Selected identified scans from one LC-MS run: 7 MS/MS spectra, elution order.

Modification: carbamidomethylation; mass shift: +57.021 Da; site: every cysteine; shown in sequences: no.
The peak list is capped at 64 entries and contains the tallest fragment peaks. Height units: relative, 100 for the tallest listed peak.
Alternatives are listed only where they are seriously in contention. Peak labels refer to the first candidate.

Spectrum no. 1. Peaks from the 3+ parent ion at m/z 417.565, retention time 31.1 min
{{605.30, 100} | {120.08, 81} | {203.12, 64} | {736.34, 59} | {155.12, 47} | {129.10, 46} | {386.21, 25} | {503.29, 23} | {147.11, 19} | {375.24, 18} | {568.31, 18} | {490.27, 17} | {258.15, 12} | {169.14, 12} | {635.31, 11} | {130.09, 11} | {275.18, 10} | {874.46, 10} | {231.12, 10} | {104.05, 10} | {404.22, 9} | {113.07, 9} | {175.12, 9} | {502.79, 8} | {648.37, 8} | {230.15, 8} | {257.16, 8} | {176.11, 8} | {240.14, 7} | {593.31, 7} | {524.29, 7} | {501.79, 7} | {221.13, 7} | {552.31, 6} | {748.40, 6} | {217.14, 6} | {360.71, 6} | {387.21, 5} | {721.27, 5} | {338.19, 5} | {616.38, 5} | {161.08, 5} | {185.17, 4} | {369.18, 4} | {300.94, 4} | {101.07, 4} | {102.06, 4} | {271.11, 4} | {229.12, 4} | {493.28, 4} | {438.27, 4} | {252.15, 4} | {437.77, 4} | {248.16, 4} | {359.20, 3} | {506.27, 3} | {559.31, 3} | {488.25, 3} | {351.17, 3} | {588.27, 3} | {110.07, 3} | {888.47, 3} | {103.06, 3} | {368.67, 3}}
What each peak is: 120.08 [imm F], 129.10 [y1-H2O], 386.21 [y3-H2O], 503.29 [y4], 147.11 [y1], 258.15 [y2-NH3], 635.31 [b5], 130.09 [y1-NH3], 275.18 [y2], 874.46 [y7], 231.12 [b2-H2O], 404.22 [y3], 257.16 [y2-H2O], 501.79 [y8++], 221.13 [a2], 552.31 [y9++], 748.40 [b6], 616.38 [y5], 101.07 [imm Q], 102.06 [imm E], 252.15 [y4++], 359.20 [int. TKE], 506.27 [b4]
Proposed peptides:
* FTKEELVEQK	confident, 99%
Modifications: none
Formula: C56H91N13O19
Explained intensity: 39%
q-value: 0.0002
Source protein: Lysine--tRNA ligase (lysS, A0AAW9K339)
Organism: Carnobacterium maltaromaticum
Probable co-eluting peptide: VMDDLSR/2 at m/z 418.21, with 175.12 [y1], 375.24 [y3], 490.27 [y4], 605.30 [y5], 736.34 [y6]

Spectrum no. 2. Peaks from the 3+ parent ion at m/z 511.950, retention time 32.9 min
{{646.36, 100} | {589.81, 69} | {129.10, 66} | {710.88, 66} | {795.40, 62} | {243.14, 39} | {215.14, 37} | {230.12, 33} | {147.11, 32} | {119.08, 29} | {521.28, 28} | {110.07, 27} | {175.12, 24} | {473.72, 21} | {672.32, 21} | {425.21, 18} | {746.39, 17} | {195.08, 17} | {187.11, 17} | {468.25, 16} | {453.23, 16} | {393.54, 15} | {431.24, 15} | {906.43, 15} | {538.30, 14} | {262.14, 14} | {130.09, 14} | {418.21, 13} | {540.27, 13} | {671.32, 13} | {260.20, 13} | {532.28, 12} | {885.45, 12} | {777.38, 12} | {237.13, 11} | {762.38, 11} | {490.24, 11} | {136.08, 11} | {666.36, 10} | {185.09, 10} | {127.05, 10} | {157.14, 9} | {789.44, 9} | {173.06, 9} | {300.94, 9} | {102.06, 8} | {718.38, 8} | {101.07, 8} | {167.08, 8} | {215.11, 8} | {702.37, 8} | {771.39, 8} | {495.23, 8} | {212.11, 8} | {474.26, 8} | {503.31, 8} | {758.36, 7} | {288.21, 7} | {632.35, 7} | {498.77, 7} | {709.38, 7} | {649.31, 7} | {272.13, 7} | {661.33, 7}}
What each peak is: 646.36 [y11++], 589.81 [y10++], 710.88 [y12++], 243.14 [b2], 215.14 [a2], 521.28 [y9++], 110.07 [imm H], 175.12 [y1], 468.25 [int. PEQL], 393.54 [y10+++], 431.24 [y11+++], 418.21 [y4], 885.45 [y8], 102.06 [imm E], 101.07 [imm Q], 702.37 [y12-NH3++], 474.26 [y12+++]
Proposed peptides:
* IEIHRPEQLGGER	confident, 99%
Modifications: none
Formula: C65H108N22O21
Explained intensity: 42%
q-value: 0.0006
Source protein: Peptide chain release factor 3 (prfC, A0AAW9K0V8)
Organism: Carnobacterium maltaromaticum

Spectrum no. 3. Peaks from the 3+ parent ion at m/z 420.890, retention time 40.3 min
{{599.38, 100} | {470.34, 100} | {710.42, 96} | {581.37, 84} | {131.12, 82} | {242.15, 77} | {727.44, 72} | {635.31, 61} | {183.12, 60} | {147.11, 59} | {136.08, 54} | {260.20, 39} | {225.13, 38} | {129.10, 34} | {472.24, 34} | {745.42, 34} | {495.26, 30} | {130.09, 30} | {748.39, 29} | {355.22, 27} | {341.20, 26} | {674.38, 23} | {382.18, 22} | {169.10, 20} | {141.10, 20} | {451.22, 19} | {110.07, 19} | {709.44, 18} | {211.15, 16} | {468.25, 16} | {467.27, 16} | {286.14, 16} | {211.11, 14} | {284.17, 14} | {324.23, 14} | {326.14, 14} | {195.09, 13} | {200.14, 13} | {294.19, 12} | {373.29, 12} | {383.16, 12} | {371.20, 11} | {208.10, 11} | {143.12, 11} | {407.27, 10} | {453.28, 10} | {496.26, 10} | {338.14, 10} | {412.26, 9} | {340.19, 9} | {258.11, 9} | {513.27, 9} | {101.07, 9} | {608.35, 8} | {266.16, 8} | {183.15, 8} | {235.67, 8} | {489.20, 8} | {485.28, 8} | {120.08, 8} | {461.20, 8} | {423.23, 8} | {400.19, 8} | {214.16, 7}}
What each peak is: 635.31 [y5], 147.11 [y1], 136.08 [imm Y], 129.10 [y1-H2O], 472.24 [y4], 495.26 [b5-H2O], 130.09 [y1-NH3], 748.39 [y6], 341.20 [y3], 382.18 [b4-H2O], 110.07 [imm H], 286.14 [int. DGI], 211.11 [b2-NH3], 284.17 [y2], 326.14 [b3-NH3], 200.14 [a2], 383.16 [b4-NH3], 513.27 [b5], 101.07 [a1], 608.35 [b6-H2O], 266.16 [y2-H2O], 489.20 [int. YMGH], 485.28 [a5], 400.19 [b4]
Proposed peptides:
* QVDGIIYMGHK	confident, 99%
Modifications: none
Formula: C56H89N15O16S
Explained intensity: 32%
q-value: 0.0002

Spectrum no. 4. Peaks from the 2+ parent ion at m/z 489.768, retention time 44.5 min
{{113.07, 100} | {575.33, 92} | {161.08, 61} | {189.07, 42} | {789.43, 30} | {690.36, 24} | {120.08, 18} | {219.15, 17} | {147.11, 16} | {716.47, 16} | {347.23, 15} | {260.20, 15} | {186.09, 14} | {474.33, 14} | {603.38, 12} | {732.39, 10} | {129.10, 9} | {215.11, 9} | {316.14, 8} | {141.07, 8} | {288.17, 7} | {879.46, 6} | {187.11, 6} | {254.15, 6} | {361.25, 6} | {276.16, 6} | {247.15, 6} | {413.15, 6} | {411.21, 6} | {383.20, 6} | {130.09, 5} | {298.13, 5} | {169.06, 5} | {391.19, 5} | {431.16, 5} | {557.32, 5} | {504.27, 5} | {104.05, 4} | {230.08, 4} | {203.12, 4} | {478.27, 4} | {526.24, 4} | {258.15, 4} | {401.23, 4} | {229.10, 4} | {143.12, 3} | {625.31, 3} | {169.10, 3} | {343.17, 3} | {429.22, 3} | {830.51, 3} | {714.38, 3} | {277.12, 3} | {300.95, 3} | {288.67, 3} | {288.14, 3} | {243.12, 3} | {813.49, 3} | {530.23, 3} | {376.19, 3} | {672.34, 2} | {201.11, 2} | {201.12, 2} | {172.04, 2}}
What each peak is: 120.08 [imm F], 219.15 [a2], 147.11 [y1], 732.39 [y6], 129.10 [y1-H2O], 879.46 [y7], 276.16 [y2], 247.15 [b2], 130.09 [y1-NH3], 391.19 [y3], 504.27 [y4], 258.15 [y2-H2O], 714.38 [y6-H2O], 376.19 [b3]
Proposed peptides:
* VFEVLDEK	fairly confident, 90%
Modifications: none
Formula: C45H71N9O15
Explained intensity: 16%
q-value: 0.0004
Source protein: ABC transporter ATP-binding protein (RAK27_01380, A0AAW9JUH4)
Organism: Carnobacterium maltaromaticum

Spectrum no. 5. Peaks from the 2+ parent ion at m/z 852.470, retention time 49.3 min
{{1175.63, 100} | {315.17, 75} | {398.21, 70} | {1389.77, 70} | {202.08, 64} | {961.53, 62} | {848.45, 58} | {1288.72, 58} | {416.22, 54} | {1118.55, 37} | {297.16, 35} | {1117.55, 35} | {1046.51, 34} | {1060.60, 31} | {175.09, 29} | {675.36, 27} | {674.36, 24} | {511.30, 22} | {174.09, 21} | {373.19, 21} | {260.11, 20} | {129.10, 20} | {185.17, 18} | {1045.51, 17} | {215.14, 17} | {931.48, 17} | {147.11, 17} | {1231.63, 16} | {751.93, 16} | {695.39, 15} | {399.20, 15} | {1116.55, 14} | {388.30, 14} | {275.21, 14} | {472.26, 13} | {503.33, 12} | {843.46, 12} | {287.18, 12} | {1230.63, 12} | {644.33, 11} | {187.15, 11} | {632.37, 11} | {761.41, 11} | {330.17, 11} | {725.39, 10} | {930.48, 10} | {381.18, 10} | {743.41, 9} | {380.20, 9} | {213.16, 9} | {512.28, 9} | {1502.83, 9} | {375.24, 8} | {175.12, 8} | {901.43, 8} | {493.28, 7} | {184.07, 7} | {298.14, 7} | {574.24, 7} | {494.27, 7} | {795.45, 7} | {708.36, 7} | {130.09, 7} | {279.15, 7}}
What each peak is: 1175.63 [y10], 315.17 [b3], 398.21 [b4-H2O], 1389.77 [y12], 202.08 [b2], 961.53 [y8], 848.45 [y7], 1288.72 [y11], 416.22 [b4], 297.16 [b3-H2O], 1060.60 [y9], 511.30 [b5-H2O], 174.09 [a2], 129.10 [y1-H2O], 185.17 [int. VL-CO], 215.14 [int. LT], 147.11 [y1], 751.93 [y13++], 695.39 [y12++], 399.20 [b4-NH3], 388.30 [y3], 275.21 [y2], 472.26 [y8-H2O++], 503.33 [y4], 843.46 [p-H2O++], 287.18 [a3], 644.33 [b6], 187.15 [int. LT-CO], 632.37 [y5], 761.41 [y6], 330.17 [int. TID], 725.39 [b7-H2O], 743.41 [b7], 213.16 [int. VL], 184.07 [b2-H2O], 795.45 [y14++], 130.09 [y1-NH3]
Proposed peptides:
* NSLTIDVLSEEDLKK	confident, 99%
Modifications: none
Formula: C73H126N18O28
Explained intensity: 71%
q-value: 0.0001
Source protein: Phosphoglucomutase (RAK27_08770, A0AAW9K4Y3)
Organism: Carnobacterium maltaromaticum

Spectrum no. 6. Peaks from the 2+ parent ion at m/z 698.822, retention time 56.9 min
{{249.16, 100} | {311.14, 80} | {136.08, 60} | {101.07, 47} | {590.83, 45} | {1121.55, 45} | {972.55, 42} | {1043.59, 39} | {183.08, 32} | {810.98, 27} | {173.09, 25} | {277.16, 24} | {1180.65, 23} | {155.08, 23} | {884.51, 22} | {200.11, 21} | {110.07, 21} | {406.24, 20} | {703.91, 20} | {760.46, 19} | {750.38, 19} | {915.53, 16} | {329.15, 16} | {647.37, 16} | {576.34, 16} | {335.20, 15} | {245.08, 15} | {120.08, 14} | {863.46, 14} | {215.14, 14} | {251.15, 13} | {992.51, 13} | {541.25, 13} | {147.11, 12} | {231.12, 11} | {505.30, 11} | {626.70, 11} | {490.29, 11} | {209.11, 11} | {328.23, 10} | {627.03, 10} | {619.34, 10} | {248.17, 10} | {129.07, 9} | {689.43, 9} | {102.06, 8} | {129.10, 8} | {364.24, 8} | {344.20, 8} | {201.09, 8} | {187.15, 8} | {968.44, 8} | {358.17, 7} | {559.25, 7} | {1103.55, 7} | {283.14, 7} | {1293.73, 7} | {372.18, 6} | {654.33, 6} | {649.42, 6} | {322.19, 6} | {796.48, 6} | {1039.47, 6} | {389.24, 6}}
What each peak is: 136.08 [imm Y], 245.08 [b2], 968.44 [y6], 358.17 [b3], 1039.47 [y7]
Proposed peptides:
* DELAWEEYWR	fairly confident, 90%
Modifications: none
Formula: C65H85N15O20
Explained intensity: 8%
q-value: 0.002
Source protein: GNAT family N-acetyltransferase (RAK27_10150, A0AAW9JU23)
Organism: Carnobacterium maltaromaticum

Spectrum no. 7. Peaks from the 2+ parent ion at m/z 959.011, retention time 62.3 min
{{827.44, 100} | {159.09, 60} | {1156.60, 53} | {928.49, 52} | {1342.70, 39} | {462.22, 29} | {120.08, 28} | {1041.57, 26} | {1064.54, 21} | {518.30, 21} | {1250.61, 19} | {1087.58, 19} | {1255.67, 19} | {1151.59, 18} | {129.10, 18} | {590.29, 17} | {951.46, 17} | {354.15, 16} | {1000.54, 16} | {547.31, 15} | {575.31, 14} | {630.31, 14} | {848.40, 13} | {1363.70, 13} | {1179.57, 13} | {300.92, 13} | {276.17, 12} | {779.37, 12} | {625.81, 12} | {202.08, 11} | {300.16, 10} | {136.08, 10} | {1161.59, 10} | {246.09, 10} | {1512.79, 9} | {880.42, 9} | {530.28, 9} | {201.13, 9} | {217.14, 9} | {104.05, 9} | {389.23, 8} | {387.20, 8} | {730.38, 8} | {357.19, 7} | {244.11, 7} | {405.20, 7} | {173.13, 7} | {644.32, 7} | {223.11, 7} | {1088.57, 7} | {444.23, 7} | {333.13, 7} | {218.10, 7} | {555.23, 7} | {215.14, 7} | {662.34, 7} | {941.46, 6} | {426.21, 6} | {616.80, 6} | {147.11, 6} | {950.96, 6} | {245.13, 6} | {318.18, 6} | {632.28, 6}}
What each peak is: 827.44 [y7], 159.09 [imm W], 1156.60 [y10], 928.49 [y8], 1342.70 [y12], 462.22 [b4], 120.08 [imm F], 1041.57 [y9], 518.30 [y4], 1255.67 [y11], 547.31 [a5], 575.31 [b5], 276.17 [y2], 1512.79 [b14], 201.13 [int. LS], 387.20 [y3-H2O], 730.38 [y6], 357.19 [int. WGL], 244.11 [int. WG], 173.13 [int. LS-CO], 644.32 [b6-H2O], 444.23 [int. WGLS], 215.14 [int. IT], 662.34 [b6]
Proposed peptides:
* FAWGLSVDITPPDLETR	fairly confident, 90%
Modifications: none
Formula: C88H133N21O27
Explained intensity: 56%
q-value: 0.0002
Probable co-eluting peptide: KTSETTMTAIDALSNMGF/2 at m/z 959.46, with 223.11 [y2], 354.15 [y3], 555.23 [y5], 779.37 [b7], 880.42 [b8], 951.46 [b9], 1064.54 [b10], 1179.57 [b11], 1250.61 [b12], 1363.70 [b13]

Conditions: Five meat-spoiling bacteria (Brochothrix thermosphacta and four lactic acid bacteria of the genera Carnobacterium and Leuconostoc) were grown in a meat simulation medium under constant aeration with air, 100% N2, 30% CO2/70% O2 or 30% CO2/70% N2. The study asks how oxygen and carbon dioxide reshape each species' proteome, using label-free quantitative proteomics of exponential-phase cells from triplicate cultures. Experimental condition: material: bacterial cells; medium: meat simulation medium; time: exponential growth phase. The digestion used trypsin. Recorded with HCD fragmentation (instrument: Q Exactive HF-X).